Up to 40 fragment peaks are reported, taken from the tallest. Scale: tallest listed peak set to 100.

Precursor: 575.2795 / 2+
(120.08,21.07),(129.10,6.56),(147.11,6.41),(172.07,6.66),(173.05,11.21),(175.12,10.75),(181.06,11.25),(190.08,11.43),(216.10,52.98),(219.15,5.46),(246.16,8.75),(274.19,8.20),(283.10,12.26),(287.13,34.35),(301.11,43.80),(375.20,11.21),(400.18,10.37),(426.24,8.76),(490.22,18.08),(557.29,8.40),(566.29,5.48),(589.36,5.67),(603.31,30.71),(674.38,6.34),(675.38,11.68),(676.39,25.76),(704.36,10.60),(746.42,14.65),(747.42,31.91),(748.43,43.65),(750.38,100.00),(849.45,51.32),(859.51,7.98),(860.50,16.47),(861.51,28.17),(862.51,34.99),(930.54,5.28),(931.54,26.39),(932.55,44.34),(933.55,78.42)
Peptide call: DGQVFLDEAR 99%
Modified residues: none
Calculated mass: 1148.5462 Da
Matched intensity: 37%
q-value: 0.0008
Taxon: Rhodotorula toruloides
Neutral mass: 1148.544 Da
Order not fixed by the main ion series: D1-G2
Annotation:
| m/z | ion |
|---|---|
| 175.12 | y1 |
| 246.16 | y2 |
| 375.20 | y3 |
| 490.22 | y4 |
| 603.31 | y5 |
| 750.38 | y6 |
| 849.45 | y7 |
| 173.05 | b2 |
| 301.11 | b3 |
| 400.18 | b4 |
| 283.10 | b3-H2O |
| 120.08 | imm. F |

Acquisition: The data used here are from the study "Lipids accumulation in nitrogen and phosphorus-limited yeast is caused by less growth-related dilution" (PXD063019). Species in the dataset: Yarrowia lipolytica and Rhodotorula toruloides. The protease used was trypsin. Fragmentation | HCD.